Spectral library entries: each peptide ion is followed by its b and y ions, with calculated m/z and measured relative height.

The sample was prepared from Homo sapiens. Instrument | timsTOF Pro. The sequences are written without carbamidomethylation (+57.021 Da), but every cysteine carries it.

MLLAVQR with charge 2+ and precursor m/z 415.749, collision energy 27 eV
303.178 (426) y2
358.216 (561) b3
402.246 (627) y3
473.283 (544) y4
586.367 (999) y5
699.451 (520) y6

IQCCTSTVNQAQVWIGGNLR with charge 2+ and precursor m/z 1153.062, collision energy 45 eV
459.267 (803) y4
516.289 (937) y5
562.211 (824) b4
629.373 (628) y6
663.259 (608) b5
815.452 (484) y7
950.407 (546) b8
1042.579 (484) y9
1064.450 (834) b9
1113.616 (937) y10
1355.718 (463) y12
1391.604 (999) b12
1490.673 (515) b13

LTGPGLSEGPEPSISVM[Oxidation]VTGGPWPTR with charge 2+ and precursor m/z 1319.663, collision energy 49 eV
426.235 (707) b5
539.319 (999) b6
626.351 (575) b7
656.352 (914) y5
770.394 (829) y7
812.415 (829) b9
1038.510 (104) b11
1117.546 (386) y10
1216.614 (368) y11
1521.780 (320) b16
1600.815 (226) y15

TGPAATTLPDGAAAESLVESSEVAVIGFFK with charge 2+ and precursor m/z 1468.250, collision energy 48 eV
398.203 (841) b5
498.271 (894) y4
611.355 (999) y5
710.424 (568) y6
713.383 (978) b8
1096.604 (620) y10
1195.595 (620) b14

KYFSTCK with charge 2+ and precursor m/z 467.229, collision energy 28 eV
307.143 (775) y2
408.191 (999) y3
495.223 (440) y4
627.314 (703) b5
642.292 (496) y5
805.355 (431) y6

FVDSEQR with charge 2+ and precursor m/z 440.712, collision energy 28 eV
303.178 (224) y2
432.220 (160) y3
519.252 (301) y4
634.279 (999) y5
733.348 (307) y6

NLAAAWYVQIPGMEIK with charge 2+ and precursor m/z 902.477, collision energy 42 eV
228.134 (632) b2
370.208 (788) b4
389.239 (788) y3
441.246 (827) b5
674.354 (999) y6
787.438 (351) y7
790.388 (70) b7
889.457 (702) b8
915.497 (304) y8
1014.565 (484) y9
1017.515 (476) b9
1177.629 (546) y10
1363.708 (656) y11
1505.782 (554) y13

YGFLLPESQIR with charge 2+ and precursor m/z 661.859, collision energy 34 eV
288.203 (365) y2
368.160 (744) b3
481.245 (425) b4
594.329 (210) b5
632.336 (559) y5
729.389 (999) y6
842.473 (490) y7
955.557 (480) y8
1102.625 (589) y9
1159.647 (225) y10